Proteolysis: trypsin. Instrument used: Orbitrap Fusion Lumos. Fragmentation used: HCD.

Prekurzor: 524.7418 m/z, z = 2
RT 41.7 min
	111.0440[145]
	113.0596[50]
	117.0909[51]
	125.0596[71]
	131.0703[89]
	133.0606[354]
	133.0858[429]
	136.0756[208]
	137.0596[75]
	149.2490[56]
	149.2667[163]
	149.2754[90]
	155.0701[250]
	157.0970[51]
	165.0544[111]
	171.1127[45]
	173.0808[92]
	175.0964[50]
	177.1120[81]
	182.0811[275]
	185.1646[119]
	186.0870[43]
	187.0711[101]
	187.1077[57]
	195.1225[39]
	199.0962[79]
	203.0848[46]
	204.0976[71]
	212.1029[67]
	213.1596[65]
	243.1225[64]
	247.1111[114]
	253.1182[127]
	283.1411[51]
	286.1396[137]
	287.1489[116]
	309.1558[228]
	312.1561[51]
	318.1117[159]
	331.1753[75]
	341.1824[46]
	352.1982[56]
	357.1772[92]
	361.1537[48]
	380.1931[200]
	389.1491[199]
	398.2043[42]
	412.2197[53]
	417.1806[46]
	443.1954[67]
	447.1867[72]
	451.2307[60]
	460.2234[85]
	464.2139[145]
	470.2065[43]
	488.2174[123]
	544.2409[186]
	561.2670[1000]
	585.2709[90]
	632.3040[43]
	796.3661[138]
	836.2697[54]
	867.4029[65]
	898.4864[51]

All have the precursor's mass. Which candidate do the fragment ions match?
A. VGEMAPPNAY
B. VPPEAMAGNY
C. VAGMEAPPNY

Option A: VGEMAPPNAY. b and y ions matched to peaks: 12 for A, 2 for B and 5 for C.

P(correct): 99%
Assigned peaks: 561.2670 y5, 182.0811 y1, 309.1558 int(PPN), 136.0756 Imm-Y, 380.1931 int(APPN), 389.1491 int(GEMA), 544.2409 y5-NH3, 318.1117 int(GEM), 464.2139 y4, 796.3661 b8, 286.1396 b3, 253.1182 y2, 488.2174 b5, 585.2709 b6, 460.2234 a5, 447.1867 y4-NH3, 867.4029 b9, 157.0970 b2, 283.1411 int(PNA), 417.1806 b4, 470.2065 b5-H2O, 632.3040 y6